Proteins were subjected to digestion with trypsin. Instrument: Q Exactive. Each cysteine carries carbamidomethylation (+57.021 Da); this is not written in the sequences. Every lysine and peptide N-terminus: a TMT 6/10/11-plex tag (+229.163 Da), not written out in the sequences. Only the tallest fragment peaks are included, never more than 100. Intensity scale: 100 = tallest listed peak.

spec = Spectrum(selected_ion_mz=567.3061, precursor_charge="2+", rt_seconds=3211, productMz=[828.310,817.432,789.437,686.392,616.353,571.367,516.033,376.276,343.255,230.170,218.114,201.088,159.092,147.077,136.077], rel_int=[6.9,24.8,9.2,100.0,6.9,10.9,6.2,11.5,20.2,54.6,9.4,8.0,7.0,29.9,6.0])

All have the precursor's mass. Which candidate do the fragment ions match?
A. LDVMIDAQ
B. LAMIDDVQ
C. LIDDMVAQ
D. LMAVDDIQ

LIDDMVAQ (C).

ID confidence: firm, 99%
Peaks accounted for:
ion	m/z
y1+	147.077
y2-NH3+	201.088
y2+	218.114
tag ion	230.170
b1+	343.255
b3+	571.367
b4+	686.392
a5+	789.437
b5+	817.432